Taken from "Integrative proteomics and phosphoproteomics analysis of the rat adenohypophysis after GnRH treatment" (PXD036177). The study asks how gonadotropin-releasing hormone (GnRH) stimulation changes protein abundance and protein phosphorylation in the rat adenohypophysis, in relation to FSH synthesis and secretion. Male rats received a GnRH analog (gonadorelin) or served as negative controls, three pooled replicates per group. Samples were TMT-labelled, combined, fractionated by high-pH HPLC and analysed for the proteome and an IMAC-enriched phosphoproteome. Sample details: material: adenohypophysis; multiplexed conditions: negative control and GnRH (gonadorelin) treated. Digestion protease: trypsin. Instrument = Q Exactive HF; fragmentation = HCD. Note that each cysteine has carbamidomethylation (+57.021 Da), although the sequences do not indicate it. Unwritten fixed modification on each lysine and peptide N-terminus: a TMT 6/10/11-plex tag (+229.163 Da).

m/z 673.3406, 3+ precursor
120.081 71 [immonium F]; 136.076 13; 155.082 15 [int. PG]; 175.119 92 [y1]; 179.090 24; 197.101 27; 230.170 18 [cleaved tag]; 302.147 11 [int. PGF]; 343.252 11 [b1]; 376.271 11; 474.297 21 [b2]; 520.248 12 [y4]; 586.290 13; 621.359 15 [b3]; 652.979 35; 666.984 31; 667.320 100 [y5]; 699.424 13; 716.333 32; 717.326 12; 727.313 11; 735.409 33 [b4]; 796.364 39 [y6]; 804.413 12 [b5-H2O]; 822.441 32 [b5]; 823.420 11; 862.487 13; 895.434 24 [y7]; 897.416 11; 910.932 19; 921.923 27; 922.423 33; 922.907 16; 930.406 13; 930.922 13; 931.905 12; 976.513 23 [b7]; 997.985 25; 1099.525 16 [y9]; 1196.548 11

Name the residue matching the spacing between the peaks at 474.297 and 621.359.
A gap of 147.062 fits phenylalanine (F), residue mass 147.068.

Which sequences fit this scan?
LMFNSPGFVEFVMDR
Confidence: 99%
Could also be: none